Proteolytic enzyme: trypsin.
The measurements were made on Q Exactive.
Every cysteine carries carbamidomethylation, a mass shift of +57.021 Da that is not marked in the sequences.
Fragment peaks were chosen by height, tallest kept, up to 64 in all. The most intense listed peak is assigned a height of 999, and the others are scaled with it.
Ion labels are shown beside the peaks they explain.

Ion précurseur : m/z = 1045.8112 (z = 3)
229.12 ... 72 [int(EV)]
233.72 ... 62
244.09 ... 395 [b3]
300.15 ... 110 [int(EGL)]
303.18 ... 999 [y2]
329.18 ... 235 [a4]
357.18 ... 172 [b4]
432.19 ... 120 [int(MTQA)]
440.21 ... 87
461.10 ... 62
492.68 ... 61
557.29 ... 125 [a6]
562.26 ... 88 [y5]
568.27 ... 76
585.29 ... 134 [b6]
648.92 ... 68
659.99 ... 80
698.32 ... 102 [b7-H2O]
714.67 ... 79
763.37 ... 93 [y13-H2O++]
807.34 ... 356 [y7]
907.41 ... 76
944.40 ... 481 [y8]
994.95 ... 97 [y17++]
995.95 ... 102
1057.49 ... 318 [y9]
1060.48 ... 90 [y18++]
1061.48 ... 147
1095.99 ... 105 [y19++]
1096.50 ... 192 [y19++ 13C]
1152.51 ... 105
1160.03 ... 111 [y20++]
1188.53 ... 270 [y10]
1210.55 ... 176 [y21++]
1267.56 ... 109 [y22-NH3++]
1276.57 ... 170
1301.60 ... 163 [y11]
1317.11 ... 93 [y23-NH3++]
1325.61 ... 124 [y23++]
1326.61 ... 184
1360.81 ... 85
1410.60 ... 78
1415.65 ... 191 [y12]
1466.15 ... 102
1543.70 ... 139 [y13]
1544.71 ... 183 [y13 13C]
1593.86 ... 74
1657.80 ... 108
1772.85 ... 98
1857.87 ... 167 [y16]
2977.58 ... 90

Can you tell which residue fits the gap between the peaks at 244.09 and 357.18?
Observed 113.09, residue mass 113.08, matched to leucine or isoleucine (L/I).

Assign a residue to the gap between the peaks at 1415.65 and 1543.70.
Spacing 128.05 -> glutamine (Q), residue mass 128.06.

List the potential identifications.
1. GEGLEVMTQAMMSNLQNLMLHNMGSDQR (prob. 0.99)

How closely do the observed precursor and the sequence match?
The error is +1.3 ppm, given a calculated m/z of 1045.8098.

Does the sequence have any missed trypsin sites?
No, none.